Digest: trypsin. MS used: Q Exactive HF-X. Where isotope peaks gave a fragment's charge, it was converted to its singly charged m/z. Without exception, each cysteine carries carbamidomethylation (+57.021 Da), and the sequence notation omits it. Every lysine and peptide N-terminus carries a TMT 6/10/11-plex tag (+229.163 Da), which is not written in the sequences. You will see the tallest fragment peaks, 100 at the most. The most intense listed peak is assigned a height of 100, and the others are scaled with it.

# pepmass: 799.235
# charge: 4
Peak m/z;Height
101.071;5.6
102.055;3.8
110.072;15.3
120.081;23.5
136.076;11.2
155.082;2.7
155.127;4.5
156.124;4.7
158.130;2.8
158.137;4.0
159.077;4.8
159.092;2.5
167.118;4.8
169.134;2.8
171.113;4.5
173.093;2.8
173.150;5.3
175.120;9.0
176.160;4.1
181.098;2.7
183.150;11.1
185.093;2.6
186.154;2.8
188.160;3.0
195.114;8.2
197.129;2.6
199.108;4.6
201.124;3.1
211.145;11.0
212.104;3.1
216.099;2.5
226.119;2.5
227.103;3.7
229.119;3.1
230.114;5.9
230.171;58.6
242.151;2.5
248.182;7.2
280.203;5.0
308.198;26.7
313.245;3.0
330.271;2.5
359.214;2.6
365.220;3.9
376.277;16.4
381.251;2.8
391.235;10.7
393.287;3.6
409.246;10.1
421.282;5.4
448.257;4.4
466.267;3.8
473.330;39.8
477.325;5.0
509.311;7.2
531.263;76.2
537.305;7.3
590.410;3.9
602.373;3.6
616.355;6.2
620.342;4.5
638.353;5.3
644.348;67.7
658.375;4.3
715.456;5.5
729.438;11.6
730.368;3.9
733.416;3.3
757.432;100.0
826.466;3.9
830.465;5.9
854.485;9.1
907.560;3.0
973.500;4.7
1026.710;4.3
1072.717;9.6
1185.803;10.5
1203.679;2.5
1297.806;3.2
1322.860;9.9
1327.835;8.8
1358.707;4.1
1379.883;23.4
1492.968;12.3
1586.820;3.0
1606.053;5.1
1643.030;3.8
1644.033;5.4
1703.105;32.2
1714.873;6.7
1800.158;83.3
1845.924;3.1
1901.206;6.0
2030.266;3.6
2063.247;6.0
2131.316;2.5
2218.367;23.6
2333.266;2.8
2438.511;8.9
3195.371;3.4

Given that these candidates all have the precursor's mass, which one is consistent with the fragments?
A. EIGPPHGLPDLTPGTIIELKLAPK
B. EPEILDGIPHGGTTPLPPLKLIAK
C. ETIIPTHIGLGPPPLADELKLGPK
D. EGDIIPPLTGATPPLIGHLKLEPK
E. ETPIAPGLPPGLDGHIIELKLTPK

D - EGDIIPPLTGATPPLIGHLKLEPK. The matched b and y ions number 3 for A, 2 for B, 3 for C, 18 for D and 4 for E.

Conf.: confident
Labelled peaks: imm. E at 102.06, imm. H at 110.07, internal AT-H2O at 155.08, internal TG at 159.08, internal PP-CO at 167.12, internal IG at 171.11, internal AT at 173.09, internal TP-H2O at 181.10, internal IP-CO at 183.15, internal PP at 195.11, internal TP at 199.11, internal DI-CO at 201.12, internal IP at 211.15, internal TGA-H2O at 212.10, internal EP at 227.10, internal DI at 229.12, internal TGA at 230.11, tag ion at 230.17, internal IPP at 308.20, b1 at 359.21, y1 at 376.28, internal PLIG at 381.25, internal PPLT at 409.25, internal IIPP at 421.28, internal PPLTG at 466.27, y2 at 473.33, b3 at 531.26, internal PPLTGA at 537.31, y3 at 602.37, a4 at 616.36, b4 at 644.35, y4 at 715.46, a5 at 729.44, b5 at 757.43, b6 at 854.49, y5 at 1072.72, y6 at 1185.80, y7 at 1322.86, y8 at 1379.88, y9 at 1492.97, y10 at 1606.05, y11 at 1703.11, y12 at 1800.16, y13 at 1901.21